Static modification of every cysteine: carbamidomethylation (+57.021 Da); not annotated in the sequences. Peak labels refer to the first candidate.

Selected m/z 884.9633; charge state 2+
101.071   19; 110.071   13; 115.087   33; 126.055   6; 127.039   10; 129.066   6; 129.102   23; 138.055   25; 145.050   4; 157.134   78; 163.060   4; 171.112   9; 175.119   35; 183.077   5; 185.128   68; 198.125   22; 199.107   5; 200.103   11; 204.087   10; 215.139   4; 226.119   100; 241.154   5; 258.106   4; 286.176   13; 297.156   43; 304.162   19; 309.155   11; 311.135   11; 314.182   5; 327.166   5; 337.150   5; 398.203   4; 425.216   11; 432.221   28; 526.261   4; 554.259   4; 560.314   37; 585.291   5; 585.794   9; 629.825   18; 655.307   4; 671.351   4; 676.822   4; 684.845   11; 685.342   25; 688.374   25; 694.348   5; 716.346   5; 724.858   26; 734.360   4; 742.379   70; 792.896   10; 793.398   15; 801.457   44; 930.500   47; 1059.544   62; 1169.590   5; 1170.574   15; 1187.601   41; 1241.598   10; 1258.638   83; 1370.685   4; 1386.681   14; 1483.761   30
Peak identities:
| m/z | ion |
|---|---|
| 175.119 | y1 |
| 304.162 | y2 |
| 432.221 | y3 |
| 560.314 | y4 |
| 688.374 | y5 |
| 801.457 | y6 |
| 930.500 | y7 |
| 1059.544 | y8 |
| 1187.601 | y9 |
| 1258.638 | y10 |
| 629.825 | y10++ |
| 1483.761 | y12 |
| 742.379 | y12++ |
| 792.896 | y13++ |
| 185.128 | b2 |
| 286.176 | b3 |
| 671.351 | y5-NH3 |
| 1169.590 | y9-H2O |
| 1170.574 | y9-NH3 |
| 585.794 | y9-NH3++ |
| 684.845 | y11-H2O++ |
| 685.342 | y11-NH3++ |
| 157.134 | a2 |
| 171.112 | TP-CO internal |
| 198.125 | PQ-CO internal |
| 199.107 | TP internal |
| 200.103 | QA internal |
| 215.139 | IT internal |
| 226.119 | PQ internal |
| 258.106 | QE internal |
| 297.156 | PQA internal |
| 309.155 | TPQ-H2O internal |
| 327.166 | TPQ internal |
| 398.203 | TPQA internal |
| 425.216 | PQAQ internal |
| 554.259 | PQAQE internal |
| 101.071 | imm. Q |
| 793.398 | y13++ isotope |
Hits: {"AITPQAQEELQKQER": "99%"}
Modifications: none
Monoisotopic mass: 1767.9115 Da
Precursor error: +0.3 ppm
Explained intensity: 81%
Cleavages seen: 12 of 14
Protein match: A-kinase anchor protein 12 (AKAP12, Q02952)
Protein positions: 1758-1772
Organism: Homo sapiens
Neutral mass: 1767.912 Da
Order not fixed by the main ion series: A1-I2, P4-Q5

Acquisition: Source species: Homo sapiens. The sample: strain: HUVEC (primary human umbilical vein endothelial cells); material: endothelial cells; treatment: interleukin 1-beta; extract: cytoplasmic fraction; method: Q Exactive, data-dependent acquisition, label-free. Proteins were subjected to digestion with trypsin. Fragmentation technique: HCD.